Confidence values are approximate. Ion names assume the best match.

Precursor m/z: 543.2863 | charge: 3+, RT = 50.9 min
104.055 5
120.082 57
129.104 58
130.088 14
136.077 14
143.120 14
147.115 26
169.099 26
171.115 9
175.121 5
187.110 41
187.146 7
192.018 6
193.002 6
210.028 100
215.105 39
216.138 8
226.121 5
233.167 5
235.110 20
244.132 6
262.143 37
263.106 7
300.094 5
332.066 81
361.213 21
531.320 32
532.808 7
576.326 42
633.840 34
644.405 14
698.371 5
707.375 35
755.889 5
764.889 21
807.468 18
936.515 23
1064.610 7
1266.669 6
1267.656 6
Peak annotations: {"147.115": "y1 +K", "262.143": "y2 +D", "361.213": "y3 +V", "531.320": "y5 +GL", "644.405": "y6 +L", "807.468": "y7 +Y", "936.515": "y8 +E", "1064.610": "y9 +K", "532.808": "y9(2+)", "576.326": "y10(2+) +S", "1266.669": "y11 +N[Deamidated]", "633.840": "y11(2+)", "707.375": "y12(2+) +F", "764.889": "y13(2+) +D", "215.105": "b2 +VD", "129.104": "y1-H2O", "130.088": "y1-NH3", "244.132": "y2-H2O", "698.371": "y12-H2O(2+)", "755.889": "y13-H2O(2+)", "187.110": "a2", "143.120": "LG-CO internal", "171.115": "LG internal", "216.138": "SK internal", "235.110": "DF-CO internal", "263.106": "DF internal", "120.082": "imm(F)", "136.077": "imm(Y)"}
Shortlist:
  VDFN[Deamidated]SKEYLGLVDK (confidence 0.99)
Modified residues: deamidation on N4 | Mass error: +14.1 ppm | Share of listed intensity explained: 71% | Bonds covered: 12 of 13 | Measured neutral mass: 1626.837 Da | Order taken from the database: G10-L11

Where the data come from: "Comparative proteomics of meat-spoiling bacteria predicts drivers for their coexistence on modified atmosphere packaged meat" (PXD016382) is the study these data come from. Conditions of this sample: material: bacterial cells; medium: meat simulation medium; time: exponential growth phase. Cleavage enzyme: trypsin. Spectra were acquired by HCD fragmentation; the instrument was Q Exactive HF-X.